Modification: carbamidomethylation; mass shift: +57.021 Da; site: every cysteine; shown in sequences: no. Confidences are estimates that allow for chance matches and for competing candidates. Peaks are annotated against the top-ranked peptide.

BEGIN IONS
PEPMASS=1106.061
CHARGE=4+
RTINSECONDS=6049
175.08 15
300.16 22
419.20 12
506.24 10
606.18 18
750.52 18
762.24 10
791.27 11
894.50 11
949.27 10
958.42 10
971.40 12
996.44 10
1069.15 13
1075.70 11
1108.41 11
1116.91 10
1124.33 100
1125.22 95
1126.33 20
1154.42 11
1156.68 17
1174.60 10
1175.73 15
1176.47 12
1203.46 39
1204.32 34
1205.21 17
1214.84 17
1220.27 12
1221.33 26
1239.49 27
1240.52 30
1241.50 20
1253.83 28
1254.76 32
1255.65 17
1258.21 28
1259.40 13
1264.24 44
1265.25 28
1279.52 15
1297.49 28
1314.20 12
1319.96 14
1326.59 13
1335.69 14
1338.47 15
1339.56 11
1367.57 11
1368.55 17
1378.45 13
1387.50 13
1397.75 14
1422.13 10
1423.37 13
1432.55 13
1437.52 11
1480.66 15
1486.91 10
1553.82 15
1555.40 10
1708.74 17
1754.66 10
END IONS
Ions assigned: none
Possible sequences: no peptide assigned
Neutral mass: 4420.215 Da

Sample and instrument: The sample was taken from Homo sapiens. The sample: material: skeletal muscle biopsy; clinical group: healthy (no neuromuscular disorder); extract: whole tissue protein lysate, tryptic digest. Protein digestion was performed with trypsin. Instrument and fragmentation method: Orbitrap Fusion Lumos, HCD. Fragments were measured at unit resolution, so match them within 0.5 m/z.